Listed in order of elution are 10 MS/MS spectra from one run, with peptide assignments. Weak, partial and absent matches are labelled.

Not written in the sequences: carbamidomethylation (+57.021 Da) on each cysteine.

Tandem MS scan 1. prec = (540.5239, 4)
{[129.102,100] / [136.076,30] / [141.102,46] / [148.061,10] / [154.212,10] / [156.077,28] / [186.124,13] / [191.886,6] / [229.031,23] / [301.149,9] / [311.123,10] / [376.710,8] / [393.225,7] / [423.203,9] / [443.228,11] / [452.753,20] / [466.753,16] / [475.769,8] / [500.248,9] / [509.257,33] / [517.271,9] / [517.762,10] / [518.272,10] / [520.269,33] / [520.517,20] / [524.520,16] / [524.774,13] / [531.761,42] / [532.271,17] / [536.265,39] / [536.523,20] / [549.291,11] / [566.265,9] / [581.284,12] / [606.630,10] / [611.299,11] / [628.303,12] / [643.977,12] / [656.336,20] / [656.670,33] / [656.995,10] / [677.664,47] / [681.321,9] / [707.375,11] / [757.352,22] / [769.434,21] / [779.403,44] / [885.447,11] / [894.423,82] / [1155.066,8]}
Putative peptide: KTVEM(ox)RDGEVIKESKQEH
Confidence: 90%
What each peak is:
  677.664 y17+++
  536.265 parent-NH3++++
  156.077 y1
  757.352 y6
  628.303 y5
  581.284 b10++
  643.977 y16+++
  443.228 y7++
  885.447 y7
  549.291 y9++

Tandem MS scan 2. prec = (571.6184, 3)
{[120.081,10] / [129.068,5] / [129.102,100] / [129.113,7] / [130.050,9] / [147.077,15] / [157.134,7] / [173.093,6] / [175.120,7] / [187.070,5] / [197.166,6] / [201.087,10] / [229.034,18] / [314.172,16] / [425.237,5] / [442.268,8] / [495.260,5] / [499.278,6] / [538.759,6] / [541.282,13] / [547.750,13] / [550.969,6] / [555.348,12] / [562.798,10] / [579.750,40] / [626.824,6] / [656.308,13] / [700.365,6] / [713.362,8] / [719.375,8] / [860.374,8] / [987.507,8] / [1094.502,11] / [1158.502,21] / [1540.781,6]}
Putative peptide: KLEAIPNSGM(ox)DHTQR
Confidence: 90%
What each peak is:
  579.750 y10++
  1158.502 y10
  314.172 internal-LEA
  547.750 y10-CH4SO++
  656.308 y5
  541.282 y4
  555.348 b5
  1094.502 y10-CH4SO
  442.268 b4
  860.374 y7
  129.113 imm R
  175.120 y1
  425.237 b4-NH3

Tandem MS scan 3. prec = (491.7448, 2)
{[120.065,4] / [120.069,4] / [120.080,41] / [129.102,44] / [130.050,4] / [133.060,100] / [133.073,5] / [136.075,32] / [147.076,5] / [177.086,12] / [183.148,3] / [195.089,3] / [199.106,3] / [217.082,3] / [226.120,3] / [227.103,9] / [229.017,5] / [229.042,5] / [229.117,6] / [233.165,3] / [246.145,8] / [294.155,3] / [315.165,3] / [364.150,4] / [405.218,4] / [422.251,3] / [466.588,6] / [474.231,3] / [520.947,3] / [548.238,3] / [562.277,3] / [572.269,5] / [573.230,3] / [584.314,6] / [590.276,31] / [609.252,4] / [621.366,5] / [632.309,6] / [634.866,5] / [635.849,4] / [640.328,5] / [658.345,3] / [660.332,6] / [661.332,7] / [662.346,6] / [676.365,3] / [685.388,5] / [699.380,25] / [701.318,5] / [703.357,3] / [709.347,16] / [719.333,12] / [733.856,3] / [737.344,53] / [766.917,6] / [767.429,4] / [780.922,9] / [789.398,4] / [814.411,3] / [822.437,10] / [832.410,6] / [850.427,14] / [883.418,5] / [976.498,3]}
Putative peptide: KSGTSEFLN
Confidence: 90%
What each peak is:
  133.060 y1
  737.344 b7
  120.080 imm F
  590.276 b6
  709.347 a7
  850.427 b8
  719.333 b7-H2O
  822.437 a8
  246.145 y2
  832.410 b8-H2O
  229.117 y2-NH3
  572.269 b6-H2O
  364.150 internal-SEF
  199.106 b2-NH3
  562.277 a6
  217.082 internal-SE

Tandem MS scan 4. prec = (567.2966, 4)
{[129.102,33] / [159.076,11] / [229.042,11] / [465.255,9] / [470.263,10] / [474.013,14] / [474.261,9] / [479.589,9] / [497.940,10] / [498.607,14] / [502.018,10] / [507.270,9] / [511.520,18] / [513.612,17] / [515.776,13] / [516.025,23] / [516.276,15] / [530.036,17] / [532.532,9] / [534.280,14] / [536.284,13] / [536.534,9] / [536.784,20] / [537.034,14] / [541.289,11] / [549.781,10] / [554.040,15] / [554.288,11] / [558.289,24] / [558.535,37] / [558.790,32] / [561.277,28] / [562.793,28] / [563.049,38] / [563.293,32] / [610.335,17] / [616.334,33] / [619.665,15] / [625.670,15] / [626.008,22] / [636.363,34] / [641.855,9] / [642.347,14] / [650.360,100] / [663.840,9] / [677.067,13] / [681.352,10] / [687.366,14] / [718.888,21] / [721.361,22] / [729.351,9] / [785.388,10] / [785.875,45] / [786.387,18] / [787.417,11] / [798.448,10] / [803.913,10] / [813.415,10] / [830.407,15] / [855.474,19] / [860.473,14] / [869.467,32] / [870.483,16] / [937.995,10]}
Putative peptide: KTRSLPDRTPFHTSLHQGTS
Confidence: 90%
What each peak is:
  650.360 b11++
  563.049 parent-NH3++++
  869.467 b15++
  562.793 parent-H2O++++
  626.008 b16+++ isotope
  718.888 b12++
  830.407 y8
  625.670 b16+++
  687.366 b18+++
  860.473 b15-H2O++
  803.913 b14-H2O++
  798.448 b7
  937.995 b16++
  479.589 b12+++
  641.855 b11-NH3++
  729.351 y7

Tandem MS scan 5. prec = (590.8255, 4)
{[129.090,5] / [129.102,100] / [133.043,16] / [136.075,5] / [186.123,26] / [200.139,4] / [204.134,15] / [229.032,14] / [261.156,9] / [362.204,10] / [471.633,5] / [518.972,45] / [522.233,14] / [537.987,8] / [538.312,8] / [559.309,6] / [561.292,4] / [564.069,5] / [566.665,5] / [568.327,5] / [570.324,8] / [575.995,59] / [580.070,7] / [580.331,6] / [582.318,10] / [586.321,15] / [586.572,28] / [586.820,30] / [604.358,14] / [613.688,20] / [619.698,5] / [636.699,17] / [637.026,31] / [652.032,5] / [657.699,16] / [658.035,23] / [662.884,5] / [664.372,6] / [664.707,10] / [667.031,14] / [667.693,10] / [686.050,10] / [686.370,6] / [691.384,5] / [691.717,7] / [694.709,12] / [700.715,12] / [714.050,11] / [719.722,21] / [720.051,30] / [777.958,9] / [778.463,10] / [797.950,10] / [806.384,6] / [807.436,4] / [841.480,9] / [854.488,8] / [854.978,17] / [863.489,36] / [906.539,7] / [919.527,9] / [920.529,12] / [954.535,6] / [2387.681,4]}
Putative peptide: KRLTERSRVITVDGNICTGKG
Confidence: 90%
What each peak is:
  575.995 b15+++
  518.972 b13+++
  863.489 b15++
  586.820 parent-NH3++++ isotope
  720.051 b19+++ isotope
  586.572 parent-NH3++++
  186.123 y2-H2O
  719.722 b19+++
  613.688 b16+++
  854.978 b15-NH3++
  133.043 imm C(cam)
  586.321 parent-H2O++++
  204.134 y2
  522.233 y5
  667.031 b17+++
  700.715 b18+++
  797.950 b14-NH3++
  778.463 b13++ isotope
  362.204 y4
  261.156 y3
  777.958 b13++
  854.488 b7-NH3
  806.384 y8

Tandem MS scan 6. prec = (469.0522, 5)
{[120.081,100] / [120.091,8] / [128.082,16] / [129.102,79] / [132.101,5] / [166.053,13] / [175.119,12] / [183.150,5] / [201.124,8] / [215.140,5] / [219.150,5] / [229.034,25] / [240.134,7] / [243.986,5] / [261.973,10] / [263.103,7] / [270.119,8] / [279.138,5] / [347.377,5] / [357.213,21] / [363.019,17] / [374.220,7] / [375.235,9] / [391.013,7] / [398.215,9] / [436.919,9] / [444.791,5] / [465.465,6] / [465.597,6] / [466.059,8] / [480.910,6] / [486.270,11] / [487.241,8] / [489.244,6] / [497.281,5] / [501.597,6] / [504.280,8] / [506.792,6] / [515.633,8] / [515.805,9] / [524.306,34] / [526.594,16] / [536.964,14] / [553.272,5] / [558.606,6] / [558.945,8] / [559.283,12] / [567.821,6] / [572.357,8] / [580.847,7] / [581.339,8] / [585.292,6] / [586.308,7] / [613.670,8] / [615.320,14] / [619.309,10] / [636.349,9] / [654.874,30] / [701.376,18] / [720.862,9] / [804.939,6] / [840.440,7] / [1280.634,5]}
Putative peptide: KEVFDNDGKPRVDILKAHLM(ox)
Confidence: 90%
What each peak is:
  120.081 imm F
  654.874 y11++
  357.213 b3
  615.320 y5
  536.964 y14+++
  166.053 y1
  486.270 b4-H2O
  619.309 b5
  436.919 y11+++
  487.241 y4
  581.339 internal-PRVDI
  504.280 b4
  240.134 b2-H2O
  804.939 y14++
  279.138 y2
  215.140 y2-CH4SO

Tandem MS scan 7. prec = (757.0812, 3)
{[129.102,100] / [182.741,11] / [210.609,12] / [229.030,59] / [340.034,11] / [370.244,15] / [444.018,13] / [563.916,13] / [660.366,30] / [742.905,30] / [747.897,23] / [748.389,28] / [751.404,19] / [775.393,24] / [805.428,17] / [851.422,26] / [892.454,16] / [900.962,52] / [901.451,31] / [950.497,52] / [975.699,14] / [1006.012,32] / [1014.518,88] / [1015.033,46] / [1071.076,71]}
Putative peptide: KLQVVGRAGTGVDNVDLEAATR
Confidence: 90%
What each peak is:
  1014.518 y20++
  1071.076 y21++
  900.962 y18++
  950.497 y19++
  1006.012 y20-NH3++
  660.366 y6
  851.422 y17++
  775.393 y7
  751.404 parent-NH3+++
  805.428 b16++
  892.454 y18-NH3++
  370.244 b3

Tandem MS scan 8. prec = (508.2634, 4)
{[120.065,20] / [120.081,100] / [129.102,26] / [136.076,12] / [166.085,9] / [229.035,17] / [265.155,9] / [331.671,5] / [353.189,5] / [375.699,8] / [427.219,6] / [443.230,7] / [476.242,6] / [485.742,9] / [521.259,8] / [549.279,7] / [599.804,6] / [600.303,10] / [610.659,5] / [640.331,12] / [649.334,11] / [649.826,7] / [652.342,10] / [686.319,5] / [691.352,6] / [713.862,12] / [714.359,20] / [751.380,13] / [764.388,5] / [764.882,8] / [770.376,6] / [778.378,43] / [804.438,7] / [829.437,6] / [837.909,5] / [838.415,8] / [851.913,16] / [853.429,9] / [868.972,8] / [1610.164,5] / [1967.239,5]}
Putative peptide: KSGGRTEHPFTVEEFVLP
Confidence: 90%
What each peak is:
  120.081 imm F
  778.378 b14++
  714.359 b13++ isotope
  851.913 b15++
  713.862 b13++
  640.331 b12-H2O++
  649.334 b12++
  853.429 b8
  549.279 b10++
  599.804 b11++
  427.219 b8++
  476.242 b13+++

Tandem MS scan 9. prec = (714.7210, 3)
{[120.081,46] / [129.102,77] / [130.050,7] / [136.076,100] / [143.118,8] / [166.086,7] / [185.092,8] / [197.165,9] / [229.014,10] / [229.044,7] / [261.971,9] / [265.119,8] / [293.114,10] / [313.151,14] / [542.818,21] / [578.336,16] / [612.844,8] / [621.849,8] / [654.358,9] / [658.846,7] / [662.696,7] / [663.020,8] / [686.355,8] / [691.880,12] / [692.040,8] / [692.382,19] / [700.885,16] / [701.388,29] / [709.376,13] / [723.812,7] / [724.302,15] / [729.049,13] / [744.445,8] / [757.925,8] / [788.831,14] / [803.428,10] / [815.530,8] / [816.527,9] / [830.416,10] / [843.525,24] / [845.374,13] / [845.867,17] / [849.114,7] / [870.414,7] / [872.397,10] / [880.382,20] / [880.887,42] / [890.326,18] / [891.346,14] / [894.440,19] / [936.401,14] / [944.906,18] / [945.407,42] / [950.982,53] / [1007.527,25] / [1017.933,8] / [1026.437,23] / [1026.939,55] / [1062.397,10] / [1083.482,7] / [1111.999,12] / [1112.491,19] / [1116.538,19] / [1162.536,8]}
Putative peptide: KILQDIDRELDLVERESA
Confidence: 90%
What each peak is:
  950.982 y16++
  1007.527 y17++
  894.440 y15++
  803.428 y7
  830.416 y14++
  612.844 b10++
  658.846 y11++

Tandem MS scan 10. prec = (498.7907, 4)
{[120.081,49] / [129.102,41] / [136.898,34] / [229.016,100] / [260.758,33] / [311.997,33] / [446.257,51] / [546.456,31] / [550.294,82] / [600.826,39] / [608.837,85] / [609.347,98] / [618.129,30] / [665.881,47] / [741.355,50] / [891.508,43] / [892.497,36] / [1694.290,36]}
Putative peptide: KRLLAGDHPIDLLLRDF
Confidence: 60%
What each peak is:
  608.837 b11++
  550.294 y4
  446.257 b8++
  120.081 imm F
  891.508 b8

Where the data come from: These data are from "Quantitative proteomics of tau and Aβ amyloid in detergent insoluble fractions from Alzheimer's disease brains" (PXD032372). Origin (species): Homo sapiens. Sample conditions: material: frontal cortex; clinical group: Alzheimer's disease. Digestion protease: Lys-N. Measured on Orbitrap Eclipse (HCD).